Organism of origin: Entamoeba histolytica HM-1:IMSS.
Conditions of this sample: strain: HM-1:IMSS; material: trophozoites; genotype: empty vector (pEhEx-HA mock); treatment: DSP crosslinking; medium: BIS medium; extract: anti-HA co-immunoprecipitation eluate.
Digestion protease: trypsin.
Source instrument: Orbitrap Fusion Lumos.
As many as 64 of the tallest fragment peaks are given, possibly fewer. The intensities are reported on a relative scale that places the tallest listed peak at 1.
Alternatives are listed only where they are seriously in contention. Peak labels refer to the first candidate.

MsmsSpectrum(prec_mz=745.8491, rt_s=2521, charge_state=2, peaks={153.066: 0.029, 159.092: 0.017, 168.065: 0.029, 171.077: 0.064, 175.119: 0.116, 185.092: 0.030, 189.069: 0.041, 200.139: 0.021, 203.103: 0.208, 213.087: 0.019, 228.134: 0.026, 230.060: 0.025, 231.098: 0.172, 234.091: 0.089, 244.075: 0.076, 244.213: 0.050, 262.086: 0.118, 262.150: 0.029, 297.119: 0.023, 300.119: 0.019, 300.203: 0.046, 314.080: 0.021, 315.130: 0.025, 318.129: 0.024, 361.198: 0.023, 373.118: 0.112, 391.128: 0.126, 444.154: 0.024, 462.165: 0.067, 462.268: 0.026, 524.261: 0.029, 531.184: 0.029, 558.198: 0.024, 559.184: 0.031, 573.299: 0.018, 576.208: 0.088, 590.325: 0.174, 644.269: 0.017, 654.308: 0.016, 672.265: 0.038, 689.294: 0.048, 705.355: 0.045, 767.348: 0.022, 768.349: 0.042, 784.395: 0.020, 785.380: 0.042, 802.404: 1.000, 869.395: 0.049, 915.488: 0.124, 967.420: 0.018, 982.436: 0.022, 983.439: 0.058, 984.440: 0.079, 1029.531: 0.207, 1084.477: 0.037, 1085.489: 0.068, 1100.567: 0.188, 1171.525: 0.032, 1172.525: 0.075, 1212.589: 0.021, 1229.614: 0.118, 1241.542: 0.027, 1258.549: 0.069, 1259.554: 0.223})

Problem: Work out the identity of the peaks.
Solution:
ion	m/z
y(1)	175.119
int. PD-CO	185.092
int. NI-CO	200.139
int. PD	213.087
int. NI	228.134
a(2)	234.091
b(2)-H2O	244.075
b(2)	262.086
y(2)	262.150
int. EAN-H2O	297.119
int. EAN	315.130
b(3)-H2O	373.118
b(3)	391.128
b(4)-H2O	444.154
b(4)	462.165
y(4)	462.268
b(5)-H2O	558.198
b(5)-NH3	559.184
y(5)-NH3	573.299
b(5)	576.208
y(5)	590.325
b(6)-NH3	672.265
b(6)	689.294
y(6)	705.355
y(7)-H2O	784.395
y(7)-NH3	785.380
y(7)	802.404
y(8)	915.488
y(9)	1029.531
y(10)	1100.567
y(11)-NH3	1212.589
y(11)	1229.614

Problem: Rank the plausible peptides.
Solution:
#1 C[Carbamidomethyl]TEANIPDQSLSR - 0.99
Another precursor seems to contribute: TESSTNTNEYWR [z=2] - b(2) 231.098, b(3) 318.129, y(2) 361.198, y(3) 524.261, y(5) 767.348, y(7) 982.436